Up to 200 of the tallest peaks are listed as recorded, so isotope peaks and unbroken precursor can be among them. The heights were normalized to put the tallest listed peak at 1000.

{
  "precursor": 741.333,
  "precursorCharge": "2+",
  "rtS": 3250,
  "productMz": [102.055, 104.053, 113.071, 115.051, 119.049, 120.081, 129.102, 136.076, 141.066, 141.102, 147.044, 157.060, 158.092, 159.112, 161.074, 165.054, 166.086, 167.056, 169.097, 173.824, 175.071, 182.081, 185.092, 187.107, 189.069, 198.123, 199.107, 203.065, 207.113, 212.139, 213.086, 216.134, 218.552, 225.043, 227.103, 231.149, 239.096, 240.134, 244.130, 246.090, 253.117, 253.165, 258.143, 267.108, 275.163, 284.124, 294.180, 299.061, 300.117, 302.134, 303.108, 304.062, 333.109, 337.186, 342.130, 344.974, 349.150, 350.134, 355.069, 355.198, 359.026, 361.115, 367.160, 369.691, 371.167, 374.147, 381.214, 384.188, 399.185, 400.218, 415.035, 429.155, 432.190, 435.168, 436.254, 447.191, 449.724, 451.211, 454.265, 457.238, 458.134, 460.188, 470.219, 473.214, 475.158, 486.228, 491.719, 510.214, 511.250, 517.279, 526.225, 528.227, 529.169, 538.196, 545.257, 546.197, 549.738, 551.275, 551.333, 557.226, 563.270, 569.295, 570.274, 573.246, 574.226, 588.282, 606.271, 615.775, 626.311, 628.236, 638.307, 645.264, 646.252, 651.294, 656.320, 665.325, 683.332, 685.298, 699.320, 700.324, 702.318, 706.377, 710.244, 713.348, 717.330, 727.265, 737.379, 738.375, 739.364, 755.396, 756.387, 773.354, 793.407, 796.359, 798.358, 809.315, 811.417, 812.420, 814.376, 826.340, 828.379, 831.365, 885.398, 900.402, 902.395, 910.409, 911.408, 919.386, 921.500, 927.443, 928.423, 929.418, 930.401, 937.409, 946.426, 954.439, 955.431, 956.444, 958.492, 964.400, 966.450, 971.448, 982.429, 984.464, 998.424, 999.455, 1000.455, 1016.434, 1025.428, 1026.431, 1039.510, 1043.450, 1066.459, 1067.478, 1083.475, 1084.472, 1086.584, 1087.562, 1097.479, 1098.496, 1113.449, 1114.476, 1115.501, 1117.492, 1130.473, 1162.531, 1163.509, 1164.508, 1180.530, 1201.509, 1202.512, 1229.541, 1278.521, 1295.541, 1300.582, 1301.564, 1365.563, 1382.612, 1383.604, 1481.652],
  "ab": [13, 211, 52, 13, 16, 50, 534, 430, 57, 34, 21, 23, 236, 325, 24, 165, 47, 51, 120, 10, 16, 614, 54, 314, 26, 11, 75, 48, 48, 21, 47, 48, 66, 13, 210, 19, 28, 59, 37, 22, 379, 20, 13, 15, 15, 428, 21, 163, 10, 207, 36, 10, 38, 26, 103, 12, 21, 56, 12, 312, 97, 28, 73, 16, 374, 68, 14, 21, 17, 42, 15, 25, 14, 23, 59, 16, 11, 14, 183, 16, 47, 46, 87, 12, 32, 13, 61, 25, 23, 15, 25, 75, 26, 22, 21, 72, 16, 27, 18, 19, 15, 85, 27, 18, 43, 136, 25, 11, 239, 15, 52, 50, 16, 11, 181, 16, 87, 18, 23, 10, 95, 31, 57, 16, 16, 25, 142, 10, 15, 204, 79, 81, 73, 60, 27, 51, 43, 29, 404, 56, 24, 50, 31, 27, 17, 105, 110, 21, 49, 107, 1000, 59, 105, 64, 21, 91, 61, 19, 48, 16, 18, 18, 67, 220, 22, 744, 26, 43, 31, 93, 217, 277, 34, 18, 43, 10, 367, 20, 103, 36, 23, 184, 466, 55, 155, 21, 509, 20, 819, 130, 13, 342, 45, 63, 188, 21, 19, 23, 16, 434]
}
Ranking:
1) VSDPEKVGDGMNAY, probability 0.99
Explained intensity: 52% | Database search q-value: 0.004
Identified fragments: immonium E 102.055, immonium M 104.053, immonium Y 136.076, a2 159.112, internal-GM-CO 161.074, b2-H2O 169.097, internal-SD-CO 175.071, y1 182.081, internal-DP-CO 185.092, b2 187.107, internal-GM 189.069, internal-PE-CO 199.107, internal-SD 203.065, internal-DP 213.086, internal-PE 227.103, internal-EK-H2O 240.134, internal-MN 246.090, y2 253.117, internal-EK 258.143, b3-H2O 284.124, internal-SDP 300.117, b3 302.134, internal-PEK-H2O 337.186, internal-DPE 342.130, y3-H2O 349.150, y3-NH3 350.134, internal-PEK 355.198, internal-GDGM 361.115, y3 367.160, b7-NH3^2+ 369.691, internal-GMNA 374.147, b4 399.185, internal-KVGD 400.218, internal-PEKV 454.265, b5-H2O 510.214, b5 528.227, y5-NH3 538.196, b11-NH3^2+ 549.738, b12-H2O^2+ 606.271, internal-PEKVGD 626.311, b6-H2O 638.307, b6 656.320, y7-NH3 710.244, y7 727.265, b7-H2O 737.379, b7-H2O isotope 738.375, b7 755.396, y8-NH3 809.315, y8 826.340, b9-NH3 910.409, b9-NH3 isotope 911.408, b9 927.443, y9-NH3 937.409, y9 954.439, b10-H2O 966.450, b10 984.464, y10-NH3 1066.459, y10 1083.475, y10 isotope 1084.472, b11-H2O 1097.479, b11 1115.501, y11-H2O 1162.531, y11-NH3 1163.509, y11-NH3 isotope 1164.508, y11 1180.530, b12 1229.541, y12-NH3 1278.521, y12 1295.541, b13 1300.582, y13-NH3 1365.563, precursor 1481.652

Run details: The material is from Homo sapiens. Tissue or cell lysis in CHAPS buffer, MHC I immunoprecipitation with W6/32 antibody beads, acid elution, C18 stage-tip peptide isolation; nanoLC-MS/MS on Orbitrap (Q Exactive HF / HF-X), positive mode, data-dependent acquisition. Which protease was used? None; the peptides were measured undigested.